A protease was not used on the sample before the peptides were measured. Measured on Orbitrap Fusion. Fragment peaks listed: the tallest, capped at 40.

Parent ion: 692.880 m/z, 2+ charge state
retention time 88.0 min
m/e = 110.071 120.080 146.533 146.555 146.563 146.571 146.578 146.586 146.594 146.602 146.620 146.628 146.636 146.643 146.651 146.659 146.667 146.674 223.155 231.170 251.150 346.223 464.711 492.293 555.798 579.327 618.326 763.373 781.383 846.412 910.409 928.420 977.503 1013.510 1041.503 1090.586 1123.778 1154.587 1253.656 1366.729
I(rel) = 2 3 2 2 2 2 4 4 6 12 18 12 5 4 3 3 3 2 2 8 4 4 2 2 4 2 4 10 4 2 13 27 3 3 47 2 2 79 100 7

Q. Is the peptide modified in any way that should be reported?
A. Yes. Modification(s): oxidation on M8.

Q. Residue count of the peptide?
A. It contains 12 residues.

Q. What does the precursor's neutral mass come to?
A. Taking the proton mass 1.00728 off the m/z and then multiplying by 2 gives 1383.745 Da.

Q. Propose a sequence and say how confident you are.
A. HLLQSDSM[Oxidation]LLVL (prob. 99%)

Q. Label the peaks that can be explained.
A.
m/z 110.071: imm H
m/z 223.155: a2
m/z 231.170: y2
m/z 251.150: b2
m/z 346.223: b3-18
m/z 464.711: b8^2+
m/z 492.293: b4
m/z 579.327: b5
m/z 618.326: b11-18^2+
m/z 763.373: b7-18
m/z 781.383: b7
m/z 910.409: b8-18
m/z 928.420: b8
m/z 977.503: b9-64
m/z 1013.510: a9
m/z 1041.503: b9
m/z 1090.586: b10-64
m/z 1154.587: b10
m/z 1253.656: b11

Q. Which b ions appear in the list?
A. b2, b4, b5, b7, b8, b9, b10 and b11.

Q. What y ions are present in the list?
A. y2.

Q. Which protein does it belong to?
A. F-box/LRR-repeat protein 6 (FBXL6, Q8N531), residues 38 to 49.

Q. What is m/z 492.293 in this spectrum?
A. The signal at m/z 492.293 corresponds to b4, namely the first 4 residues (HLLQ), charge 1+.